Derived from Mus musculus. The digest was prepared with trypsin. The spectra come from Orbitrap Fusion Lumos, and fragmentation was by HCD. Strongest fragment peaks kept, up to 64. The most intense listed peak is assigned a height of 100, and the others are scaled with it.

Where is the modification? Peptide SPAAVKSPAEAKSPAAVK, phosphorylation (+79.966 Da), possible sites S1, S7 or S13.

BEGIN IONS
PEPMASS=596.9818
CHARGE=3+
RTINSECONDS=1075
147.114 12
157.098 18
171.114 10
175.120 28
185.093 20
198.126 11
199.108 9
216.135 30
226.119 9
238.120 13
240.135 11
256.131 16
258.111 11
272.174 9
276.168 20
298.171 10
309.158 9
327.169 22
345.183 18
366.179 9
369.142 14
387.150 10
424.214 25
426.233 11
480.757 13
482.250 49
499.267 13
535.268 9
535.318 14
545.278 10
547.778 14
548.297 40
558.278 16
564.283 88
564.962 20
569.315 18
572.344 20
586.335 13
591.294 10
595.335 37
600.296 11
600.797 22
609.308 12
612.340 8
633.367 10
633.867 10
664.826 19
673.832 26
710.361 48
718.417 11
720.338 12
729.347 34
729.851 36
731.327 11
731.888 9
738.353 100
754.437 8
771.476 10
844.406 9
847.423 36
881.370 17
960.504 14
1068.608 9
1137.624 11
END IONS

The site is S7: SPAAVKS(ph)PAEAKSPAAVK. It is S7, and not S1, that fits b2 at 185.093, b3 at 256.131 and b4 at 327.169. y6 at 572.344, y8 at 771.476 and y11 at 1068.608 can be explained by S7 but not by S13.

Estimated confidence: 0.99
Peak annotations:
ion	m/z
y1 +K	147.114
y6	572.344
y8 +AK	771.476
y11 +PAE	1068.608
y14²⁺ +VKS(ph)	731.888
b2 +SP	185.093
b3 +A	256.131
b4 +A	327.169
b5 +V	426.233
b12²⁺	609.308
y12-H3PO4	1137.624
y12-H3PO4²⁺	569.315
y13-H3PO4²⁺	633.367
y15-H3PO4²⁺	718.417
b3-H2O	238.120
b4-H2O	309.158
b12-H2O²⁺	600.296
a2	157.098
internal PAA	240.135
y13-H3PO4²⁺+i	633.867